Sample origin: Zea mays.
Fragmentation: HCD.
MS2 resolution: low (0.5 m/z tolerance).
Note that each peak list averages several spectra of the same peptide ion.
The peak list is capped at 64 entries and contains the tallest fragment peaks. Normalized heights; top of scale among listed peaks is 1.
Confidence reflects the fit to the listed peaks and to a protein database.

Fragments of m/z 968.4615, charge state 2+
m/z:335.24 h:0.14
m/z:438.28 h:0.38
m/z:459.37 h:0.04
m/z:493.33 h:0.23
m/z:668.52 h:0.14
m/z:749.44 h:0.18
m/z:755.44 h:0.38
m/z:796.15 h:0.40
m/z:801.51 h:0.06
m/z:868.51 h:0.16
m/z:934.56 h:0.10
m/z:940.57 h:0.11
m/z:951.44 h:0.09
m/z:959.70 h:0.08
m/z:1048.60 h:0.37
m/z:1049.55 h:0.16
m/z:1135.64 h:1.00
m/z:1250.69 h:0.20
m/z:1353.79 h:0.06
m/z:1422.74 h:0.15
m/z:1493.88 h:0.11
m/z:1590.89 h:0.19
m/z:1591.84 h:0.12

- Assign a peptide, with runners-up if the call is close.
  1) FTPPAGDDPVAIDFTGMGK [0.99]

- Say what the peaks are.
  y3 = 335.24 | y5 = 493.33 | b7-H2O = 668.52 | y7 = 755.44 | y16 2+ = 796.15 | b8 = 801.51 | y8 = 868.51 | precursor-H2O 2+ = 959.70 | y11 = 1135.64 | y12 = 1250.69 | y14 = 1422.74 | y15 = 1493.88 | y16 = 1590.89 | y16 M+1 = 1591.84

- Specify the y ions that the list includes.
  y3, y5, y7, y8, y11, y12, y14, y15 and y16.

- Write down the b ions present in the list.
  b8.

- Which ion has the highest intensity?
  The peak at m/z 1135.64 belongs to y11, i.e. the last 11 residues (PVAIDFTGMGK), charge 1+.

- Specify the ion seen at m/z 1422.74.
  Assignment for m/z 1422.74: y14, i.e. the last 14 residues (GDDPVAIDFTGMGK), charge 1+.